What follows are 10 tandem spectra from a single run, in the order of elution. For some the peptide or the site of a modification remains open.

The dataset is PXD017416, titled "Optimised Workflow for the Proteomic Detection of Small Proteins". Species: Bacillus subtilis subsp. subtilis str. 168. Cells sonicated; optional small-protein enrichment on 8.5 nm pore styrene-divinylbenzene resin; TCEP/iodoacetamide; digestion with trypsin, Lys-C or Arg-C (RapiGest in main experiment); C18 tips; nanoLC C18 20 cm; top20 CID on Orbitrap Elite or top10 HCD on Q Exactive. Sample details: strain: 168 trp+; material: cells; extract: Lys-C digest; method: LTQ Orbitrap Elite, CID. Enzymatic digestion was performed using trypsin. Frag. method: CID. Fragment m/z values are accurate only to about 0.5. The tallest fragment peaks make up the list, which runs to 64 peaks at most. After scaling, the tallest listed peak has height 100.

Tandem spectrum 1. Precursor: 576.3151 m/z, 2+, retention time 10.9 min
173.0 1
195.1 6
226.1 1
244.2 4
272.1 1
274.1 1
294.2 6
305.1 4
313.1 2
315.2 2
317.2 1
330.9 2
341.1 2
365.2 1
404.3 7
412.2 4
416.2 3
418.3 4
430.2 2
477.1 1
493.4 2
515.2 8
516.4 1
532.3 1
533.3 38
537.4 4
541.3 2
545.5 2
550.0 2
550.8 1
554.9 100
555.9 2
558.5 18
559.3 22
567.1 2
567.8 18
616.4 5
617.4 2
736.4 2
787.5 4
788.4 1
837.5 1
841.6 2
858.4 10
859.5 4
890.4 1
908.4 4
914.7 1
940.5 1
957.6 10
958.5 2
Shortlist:
#1 GHVAK[Carbamyl]AETAPK, probability 0.90
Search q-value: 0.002; From protein: Large ribosomal subunit protein uL3 (rplC, P42920); Position in protein: 67-77; Protein's organism: Bacillus subtilis; Neutral mass: 1150.616 Da
Peak assignments: b2 at 195.1, y2 at 244.2, b3 at 294.2, y3 at 315.2, y4 at 416.2, y6 at 616.4, y6 isotope at 617.4, b7 at 736.4, y7 at 787.5, y7 isotope at 788.4, y8 at 858.4, y8 isotope at 859.5, b9 at 908.4, y9 at 957.6, y9 isotope at 958.5

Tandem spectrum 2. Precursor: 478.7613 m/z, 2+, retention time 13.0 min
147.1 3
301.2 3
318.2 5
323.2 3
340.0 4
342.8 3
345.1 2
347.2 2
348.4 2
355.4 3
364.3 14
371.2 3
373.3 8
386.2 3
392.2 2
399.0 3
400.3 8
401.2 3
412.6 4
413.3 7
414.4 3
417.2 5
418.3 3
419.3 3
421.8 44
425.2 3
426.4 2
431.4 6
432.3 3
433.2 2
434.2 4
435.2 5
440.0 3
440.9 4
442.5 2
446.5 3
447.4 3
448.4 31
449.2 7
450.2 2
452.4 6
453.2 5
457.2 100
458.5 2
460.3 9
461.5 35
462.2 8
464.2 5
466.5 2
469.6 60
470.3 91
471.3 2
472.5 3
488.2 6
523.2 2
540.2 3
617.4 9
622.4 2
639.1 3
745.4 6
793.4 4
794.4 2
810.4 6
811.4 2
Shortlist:
#1 NPQEAVK[Carbamyl]K, probability 0.90
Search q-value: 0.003; From protein: Ribose import ATP-binding protein RbsA (rbsA, P36947); Position in protein: 319-326; Protein's organism: Bacillus subtilis; Neutral mass: 955.508 Da
Peak assignments: y1 at 147.1, y2 at 318.2, b3-NH3 at 323.2, y6-H2O++ at 364.3, y6++ at 373.3, y3 at 417.2, y7++ at 421.8, precursor-H2O++ at 469.6, y4 at 488.2, b5-NH3 at 523.2, b5 at 540.2, y5 at 617.4, y6 at 745.4, b7-NH3 at 793.4, b7-NH3 isotope at 794.4, b7 at 810.4, b7 isotope at 811.4

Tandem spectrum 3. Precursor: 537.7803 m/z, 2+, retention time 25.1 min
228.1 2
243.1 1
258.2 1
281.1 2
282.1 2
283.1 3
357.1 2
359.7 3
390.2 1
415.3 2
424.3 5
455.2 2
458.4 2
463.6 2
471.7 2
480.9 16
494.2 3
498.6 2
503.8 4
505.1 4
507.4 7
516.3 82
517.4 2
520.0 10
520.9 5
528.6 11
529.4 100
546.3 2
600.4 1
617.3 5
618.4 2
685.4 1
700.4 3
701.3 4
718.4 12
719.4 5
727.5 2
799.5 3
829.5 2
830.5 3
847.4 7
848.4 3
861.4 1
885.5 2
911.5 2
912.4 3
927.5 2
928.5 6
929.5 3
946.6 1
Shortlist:
#1 [Carbamyl]-ALETARNEK, probability 0.85
#2 another sequence or form, probability 0.15
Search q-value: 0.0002; From protein: Isoleucine--tRNA ligase (ileS, Q45477); Position in protein: 812-820; Protein's organism: Bacillus subtilis; Neutral mass: 1073.546 Da
Peak assignments: b2 at 228.1, y6++ at 359.7, y3 at 390.2, y7++ at 424.3, y8++ at 480.9, precursor-H2O++ at 528.6, y4 at 546.3, y5 at 617.3, y5 isotope at 618.4, b6 at 685.4, y6-H2O at 700.4, y6-NH3 at 701.3, y6 at 718.4, y6 isotope at 719.4, b7 at 799.5, y7-H2O at 829.5, y7-NH3 at 830.5, y7 at 847.4, y7 isotope at 848.4, b8 at 928.5, b8 isotope at 929.5

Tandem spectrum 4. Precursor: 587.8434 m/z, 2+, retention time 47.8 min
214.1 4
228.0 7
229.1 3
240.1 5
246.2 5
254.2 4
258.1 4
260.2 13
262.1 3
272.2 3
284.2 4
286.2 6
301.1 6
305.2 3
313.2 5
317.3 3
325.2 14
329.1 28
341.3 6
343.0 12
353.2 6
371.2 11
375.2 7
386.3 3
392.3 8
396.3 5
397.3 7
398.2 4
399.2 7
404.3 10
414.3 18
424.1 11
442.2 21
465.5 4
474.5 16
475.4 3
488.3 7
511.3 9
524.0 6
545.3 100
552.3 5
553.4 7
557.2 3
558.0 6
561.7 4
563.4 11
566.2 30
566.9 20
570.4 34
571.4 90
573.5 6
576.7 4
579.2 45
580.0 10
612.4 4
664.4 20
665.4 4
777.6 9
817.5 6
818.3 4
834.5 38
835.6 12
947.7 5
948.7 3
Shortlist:
#1 AGVIGLTK[Carbamyl]SSAK, probability 0.85
#2 another sequence or form, probability 0.15
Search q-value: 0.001; From protein: 3-oxoacyl-[acyl-carrier-protein] reductase FabG (fabG, P51831); Position in protein: 159-170; Protein's organism: Bacillus subtilis; Neutral mass: 1173.672 Da
Peak assignments: y3 at 305.2, a4 at 313.2, b4 at 341.3, y4-NH3 at 375.2, y4 at 392.3, y9++ at 474.5, b6 at 511.3, y5-H2O at 545.3, y11++ at 552.3, y5 at 563.4, precursor-H2O++ at 579.2, b7 at 612.4, y6 at 664.4, y6 isotope at 665.4, y7 at 777.6, y8-NH3 at 817.5, y8-NH3 isotope at 818.3, y8 at 834.5, y8 isotope at 835.6, y9 at 947.7, y9 isotope at 948.7

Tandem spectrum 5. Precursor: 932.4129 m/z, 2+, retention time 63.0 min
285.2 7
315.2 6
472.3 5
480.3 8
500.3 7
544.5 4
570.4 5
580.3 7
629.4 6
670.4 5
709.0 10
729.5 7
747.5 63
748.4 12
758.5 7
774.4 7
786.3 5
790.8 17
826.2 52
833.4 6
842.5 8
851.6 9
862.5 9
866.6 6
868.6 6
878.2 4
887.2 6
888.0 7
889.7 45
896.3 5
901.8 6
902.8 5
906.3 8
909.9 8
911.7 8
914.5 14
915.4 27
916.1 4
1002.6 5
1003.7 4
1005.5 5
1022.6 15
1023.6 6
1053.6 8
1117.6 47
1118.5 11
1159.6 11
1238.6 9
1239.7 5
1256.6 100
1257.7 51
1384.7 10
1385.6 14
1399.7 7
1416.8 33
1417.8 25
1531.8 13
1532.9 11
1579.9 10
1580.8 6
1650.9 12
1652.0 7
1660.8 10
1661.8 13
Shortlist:
#1 [Carbamidomethyl]-GVAYC[Carbamidomethyl]PHC[Carbamidomethyl]DGPLFEGK, probability 0.70
#2 another sequence or form, probability 0.30
Neutral mass: 1862.811 Da
Peak assignments: b3 at 285.2, y4 at 480.3, y12++ at 709.0, y7-H2O at 729.5, y7 at 747.5, y7 isotope at 748.4, y13++ at 790.8, y14++ at 826.2, b7 at 842.5, y8 at 862.5, y15-H2O++ at 866.6, b8 at 1002.6, y9-NH3 at 1005.5, y9 at 1022.6, y9 isotope at 1023.6, b9 at 1117.6, b9 isotope at 1118.5, y10 at 1159.6, y11-H2O at 1238.6, y11 at 1256.6, y11 isotope at 1257.7, b12 at 1384.7, y12-NH3 at 1399.7, y12 at 1416.8, y12 isotope at 1417.8, b13 at 1531.8, b13 isotope at 1532.9, y13 at 1579.9, y13 isotope at 1580.8, y14 at 1650.9, y14 isotope at 1652.0, b14 at 1660.8, b14 isotope at 1661.8

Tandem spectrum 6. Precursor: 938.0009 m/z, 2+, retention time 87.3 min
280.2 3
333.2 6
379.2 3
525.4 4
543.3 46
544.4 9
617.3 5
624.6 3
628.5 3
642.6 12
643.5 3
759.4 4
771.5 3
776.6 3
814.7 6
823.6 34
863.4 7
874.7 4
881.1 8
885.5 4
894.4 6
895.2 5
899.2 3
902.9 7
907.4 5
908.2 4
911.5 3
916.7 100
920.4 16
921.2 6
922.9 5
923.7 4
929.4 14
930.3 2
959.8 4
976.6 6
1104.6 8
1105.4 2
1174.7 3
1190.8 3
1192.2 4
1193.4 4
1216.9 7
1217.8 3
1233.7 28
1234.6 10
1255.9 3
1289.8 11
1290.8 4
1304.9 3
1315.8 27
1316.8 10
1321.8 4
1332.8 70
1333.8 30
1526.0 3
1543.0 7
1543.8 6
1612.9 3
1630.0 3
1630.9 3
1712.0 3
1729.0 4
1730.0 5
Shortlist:
#1 [Carbamyl]-GVYQERSLQEVPLSVK, probability 0.85
#2 another sequence or form, probability 0.15
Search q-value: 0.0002; From protein: Chemotaxis protein methyltransferase (cheR, P31105); Position in protein: 142-157; Protein's organism: Bacillus subtilis; Neutral mass: 1873.987 Da
Peak assignments: y3 at 333.2, y5-H2O at 525.4, y5 at 543.3, y5 isotope at 544.4, y6-H2O at 624.6, y11++ at 628.5, y6 at 642.6, y6 isotope at 643.5, b6-NH3 at 759.4, y7 at 771.5, b6 at 776.6, b7 at 863.4, b8 at 976.6, b9 at 1104.6, b9 isotope at 1105.4, b10 at 1233.7, b10 isotope at 1234.6, y11 at 1255.9, b11-NH3 at 1315.8, b11-NH3 isotope at 1316.8, b11 at 1332.8, b11 isotope at 1333.8, b13-NH3 at 1526.0, b13 at 1543.0, b13 isotope at 1543.8, b14-NH3 at 1612.9, b14 at 1630.0, b14 isotope at 1630.9, b15-NH3 at 1712.0, b15 at 1729.0

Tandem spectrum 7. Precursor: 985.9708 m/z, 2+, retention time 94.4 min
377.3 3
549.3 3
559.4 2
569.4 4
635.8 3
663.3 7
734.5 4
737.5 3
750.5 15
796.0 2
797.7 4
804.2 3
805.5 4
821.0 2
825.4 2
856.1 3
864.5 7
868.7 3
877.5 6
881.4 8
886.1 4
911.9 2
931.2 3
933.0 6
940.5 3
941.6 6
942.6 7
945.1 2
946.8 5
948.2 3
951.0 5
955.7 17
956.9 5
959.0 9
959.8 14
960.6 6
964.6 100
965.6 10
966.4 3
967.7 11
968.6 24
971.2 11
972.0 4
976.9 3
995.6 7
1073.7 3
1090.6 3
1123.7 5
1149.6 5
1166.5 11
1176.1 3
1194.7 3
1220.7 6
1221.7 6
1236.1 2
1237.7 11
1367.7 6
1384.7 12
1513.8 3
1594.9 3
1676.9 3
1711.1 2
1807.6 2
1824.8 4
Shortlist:
#1 VTSGLEFAK[Carbamyl]NMSNGDVMK, probability 0.90
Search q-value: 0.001; From protein: Peptidyl-prolyl cis-trans isomerase B (ppiB, P35137); Position in protein: 120-137; Protein's organism: Bacillus subtilis; Neutral mass: 1969.927 Da
Peak assignments: y3 at 377.3, y5 at 549.3, a6 at 559.4, b6-H2O at 569.4, y6 at 663.3, b7 at 734.5, y7 at 750.5, b8 at 805.5, y8-NH3 at 864.5, y8 at 881.4, y16++ at 886.1, y9 at 995.6, b10-NH3 at 1073.7, b10 at 1090.6, y10-NH3 at 1149.6, y10 at 1166.5, y11-NH3 at 1220.7, b11 at 1221.7, y11 at 1237.7, y12-NH3 at 1367.7, y12 at 1384.7, y13 at 1513.8, b15 at 1594.9, b16-NH3 at 1676.9, b17 at 1824.8

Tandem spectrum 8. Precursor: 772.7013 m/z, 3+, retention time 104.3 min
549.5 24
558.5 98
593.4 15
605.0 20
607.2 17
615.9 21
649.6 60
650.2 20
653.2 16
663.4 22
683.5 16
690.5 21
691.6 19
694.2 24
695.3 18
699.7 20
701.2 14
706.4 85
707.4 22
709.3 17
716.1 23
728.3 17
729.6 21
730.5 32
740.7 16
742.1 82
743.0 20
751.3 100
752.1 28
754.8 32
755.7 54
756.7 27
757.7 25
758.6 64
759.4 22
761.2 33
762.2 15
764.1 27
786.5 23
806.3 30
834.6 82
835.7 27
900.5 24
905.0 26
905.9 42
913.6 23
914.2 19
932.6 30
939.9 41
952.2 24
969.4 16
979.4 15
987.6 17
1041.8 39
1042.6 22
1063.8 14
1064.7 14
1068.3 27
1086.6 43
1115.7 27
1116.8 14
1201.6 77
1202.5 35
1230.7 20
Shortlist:
#1 [Carbamyl]-EDHVYVNSVDPLAQGGTAWSK, probability 0.35
#2 another sequence or form, probability 0.65
Neutral mass: 2315.082 Da
Peak assignments: y11++ at 558.5, y12++ at 615.9, y6 or b11++ at 649.6, y7 at 706.4, y7 isotope at 707.4, b13++ at 742.1, b6 at 786.5, b14++ at 806.3, y8 or b15++ at 834.6, b7 at 900.5, b17++ at 913.6, b8 at 987.6, b9 at 1086.6, y11 at 1115.7, y11 isotope at 1116.8, b10 at 1201.6, b10 isotope at 1202.5, y12 at 1230.7

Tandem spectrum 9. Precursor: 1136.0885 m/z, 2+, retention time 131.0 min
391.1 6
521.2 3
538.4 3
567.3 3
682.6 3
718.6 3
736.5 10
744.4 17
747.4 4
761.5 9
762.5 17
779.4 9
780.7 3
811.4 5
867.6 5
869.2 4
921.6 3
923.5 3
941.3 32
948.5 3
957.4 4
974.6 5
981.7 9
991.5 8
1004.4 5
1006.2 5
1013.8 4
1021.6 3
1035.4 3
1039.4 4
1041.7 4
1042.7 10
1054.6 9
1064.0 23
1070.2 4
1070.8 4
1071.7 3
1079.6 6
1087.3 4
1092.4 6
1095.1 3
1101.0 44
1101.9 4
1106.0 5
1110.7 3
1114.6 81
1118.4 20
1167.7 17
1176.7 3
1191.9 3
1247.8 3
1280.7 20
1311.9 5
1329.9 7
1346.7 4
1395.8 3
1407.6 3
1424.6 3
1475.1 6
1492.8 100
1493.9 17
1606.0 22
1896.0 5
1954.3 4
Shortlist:
#1 [Carbamyl]-AFEFKLPDIGEGIHEGEIVK, probability 0.80
#2 another sequence or form, probability 0.20
Neutral mass: 2270.162 Da
Peak assignments: b3 at 391.1, b4 at 538.4, b6-H2O at 761.5, b6-NH3 at 762.5, b6 at 779.4, y7 at 811.4, y16++ at 867.6, y17++ at 941.3, b8-NH3 at 974.6, y9 at 981.7, b8 at 991.5, y10 at 1110.7, y11 at 1167.7, y12 at 1280.7, b12-H2O at 1329.9, y13 at 1395.8, y14 at 1492.8, y14 isotope at 1493.9, y15 at 1606.0, b17-NH3 at 1896.0

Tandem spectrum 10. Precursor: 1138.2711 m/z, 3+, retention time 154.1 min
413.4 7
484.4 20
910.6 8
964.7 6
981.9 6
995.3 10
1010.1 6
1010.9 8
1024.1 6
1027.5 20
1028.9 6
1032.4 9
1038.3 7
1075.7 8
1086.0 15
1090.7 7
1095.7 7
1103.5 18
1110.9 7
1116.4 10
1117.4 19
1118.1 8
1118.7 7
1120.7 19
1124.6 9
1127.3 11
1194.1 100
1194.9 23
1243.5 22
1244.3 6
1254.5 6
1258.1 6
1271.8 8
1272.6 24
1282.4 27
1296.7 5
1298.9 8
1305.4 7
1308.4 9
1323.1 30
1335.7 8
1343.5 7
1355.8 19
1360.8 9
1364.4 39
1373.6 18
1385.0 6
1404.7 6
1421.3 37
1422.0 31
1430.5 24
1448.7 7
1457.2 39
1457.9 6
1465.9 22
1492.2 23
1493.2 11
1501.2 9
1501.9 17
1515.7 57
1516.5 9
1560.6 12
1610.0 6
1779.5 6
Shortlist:
#1 [Carbamyl]-GIAQAANTTGVPVIFGIVTTENIEQAIERAGTK, probability 0.35
#2 another sequence or form, probability 0.65
Neutral mass: 3411.791 Da
Peak assignments: b4 at 413.4, b5 at 484.4, b11 at 1027.5, b22-H2O++ at 1090.7, y20++ at 1095.7, b12 at 1124.6, y22++ at 1194.1, y23++ at 1243.5, y24++ at 1271.8, y29++ at 1501.2